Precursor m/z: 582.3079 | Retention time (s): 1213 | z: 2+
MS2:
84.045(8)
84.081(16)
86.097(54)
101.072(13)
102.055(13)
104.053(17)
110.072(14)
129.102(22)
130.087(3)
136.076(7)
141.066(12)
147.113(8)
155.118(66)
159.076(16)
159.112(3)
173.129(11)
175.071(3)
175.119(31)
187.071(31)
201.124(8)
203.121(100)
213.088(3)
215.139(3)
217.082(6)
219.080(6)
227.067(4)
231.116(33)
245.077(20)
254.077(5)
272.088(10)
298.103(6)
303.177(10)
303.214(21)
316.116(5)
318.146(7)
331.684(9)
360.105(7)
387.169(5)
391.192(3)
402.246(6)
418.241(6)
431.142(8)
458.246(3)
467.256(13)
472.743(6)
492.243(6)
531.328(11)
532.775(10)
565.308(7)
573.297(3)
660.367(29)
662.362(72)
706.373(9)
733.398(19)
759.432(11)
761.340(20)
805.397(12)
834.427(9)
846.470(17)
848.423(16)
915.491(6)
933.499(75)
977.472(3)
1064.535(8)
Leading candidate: VMSSVEIDRK - very strong, 99%
PTMs: none
Species: Myxococcus xanthus
Marked peaks: 147.113 y(1), 303.214 y(2), 418.241 y(3), 531.328 y(4), 660.367 y(5), 759.432 y(6), 846.470 y(7), 933.499 y(8), 467.256 y(8)^2, 1064.535 y(9), 532.775 y(9)^2, 231.116 b(2), 318.146 b(3), 129.102 y(1)-18, 130.087 y(1)-17, 915.491 y(8)-18, 458.246 y(8)-18^2, 387.169 b(4)-18, 203.121 a(2), 573.297 prec-18^2, 175.071 internal SS, 219.080 internal MS, 84.045 imm E-18, 84.081 imm K-17, 86.097 imm L/I, 102.055 imm E, 104.053 imm M
Probably co-isolated: ADEDAPYVQR/2 at m/z 582.27, with 175.119 y(1), 187.071 b(2), 303.177 y(2), 316.116 b(3), 402.246 y(3), 431.142 b(4), 565.308 y(4), 662.362 y(5), 733.398 y(6), 848.423 y(7), 977.472 y(8)

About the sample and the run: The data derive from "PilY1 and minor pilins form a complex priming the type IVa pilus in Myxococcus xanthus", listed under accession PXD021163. The sample material stems from Myxococcus xanthus DK 1622. Sample details: strain: DK1622 derivative. Digest: trypsin. MS used: Q Exactive.